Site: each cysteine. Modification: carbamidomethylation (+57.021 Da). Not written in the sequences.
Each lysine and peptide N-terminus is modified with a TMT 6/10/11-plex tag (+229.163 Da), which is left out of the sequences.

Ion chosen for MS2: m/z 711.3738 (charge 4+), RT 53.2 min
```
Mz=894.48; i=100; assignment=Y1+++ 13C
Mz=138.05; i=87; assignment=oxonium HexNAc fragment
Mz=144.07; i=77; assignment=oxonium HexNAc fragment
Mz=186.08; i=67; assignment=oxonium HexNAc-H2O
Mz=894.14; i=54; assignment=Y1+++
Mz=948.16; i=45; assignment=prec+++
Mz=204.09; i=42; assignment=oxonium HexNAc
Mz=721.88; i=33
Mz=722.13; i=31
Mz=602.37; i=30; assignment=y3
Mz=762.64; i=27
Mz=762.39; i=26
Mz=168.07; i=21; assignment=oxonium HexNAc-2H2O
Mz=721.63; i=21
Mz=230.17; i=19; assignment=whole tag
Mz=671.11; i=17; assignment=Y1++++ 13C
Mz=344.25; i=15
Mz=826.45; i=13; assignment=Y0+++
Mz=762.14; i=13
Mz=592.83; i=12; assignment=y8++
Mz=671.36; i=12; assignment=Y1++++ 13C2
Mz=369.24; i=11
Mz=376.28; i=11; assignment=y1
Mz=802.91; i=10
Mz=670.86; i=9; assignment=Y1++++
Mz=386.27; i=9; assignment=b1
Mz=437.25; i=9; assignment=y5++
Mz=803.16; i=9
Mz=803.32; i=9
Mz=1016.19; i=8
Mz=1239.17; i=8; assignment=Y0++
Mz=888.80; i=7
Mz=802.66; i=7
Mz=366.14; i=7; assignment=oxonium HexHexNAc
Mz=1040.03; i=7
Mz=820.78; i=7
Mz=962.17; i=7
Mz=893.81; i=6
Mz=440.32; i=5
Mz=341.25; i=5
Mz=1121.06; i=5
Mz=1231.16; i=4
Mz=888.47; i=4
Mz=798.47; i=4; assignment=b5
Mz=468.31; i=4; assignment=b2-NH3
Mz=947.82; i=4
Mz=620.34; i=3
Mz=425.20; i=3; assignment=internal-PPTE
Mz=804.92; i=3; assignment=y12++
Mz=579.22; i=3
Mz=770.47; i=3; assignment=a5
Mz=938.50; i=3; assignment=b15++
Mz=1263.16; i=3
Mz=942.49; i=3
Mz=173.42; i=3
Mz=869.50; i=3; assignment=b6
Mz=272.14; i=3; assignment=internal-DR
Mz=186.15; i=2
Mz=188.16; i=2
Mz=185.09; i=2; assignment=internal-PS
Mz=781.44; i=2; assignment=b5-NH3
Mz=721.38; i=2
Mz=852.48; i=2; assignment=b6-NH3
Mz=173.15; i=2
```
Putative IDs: {"RVPSEAPPTEVPDRDPEK, carrying O-linked sugar of composition HexNAc1Hex1 (+365.132 Da) at an undetermined site": 0.90}
Precursor neutral mass: 2841.466 Da

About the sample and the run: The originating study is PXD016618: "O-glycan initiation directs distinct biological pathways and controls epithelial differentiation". The sample comes from Homo sapiens. Sample conditions: run type: fraction series; strain: HaCaT; material: keratinocyte cell line; extract: Jacalin lectin enriched desialylated O-glycopeptides; method: TMT10plex, Orbitrap Fusion, HCD/ETD; mixed conditions: wild type, GALNT1 knockout, GALNT2 knockout, GALNT3 knockout (three clones each); fraction: high pH fraction 2. The protein sample was treated with trypsin for digestion.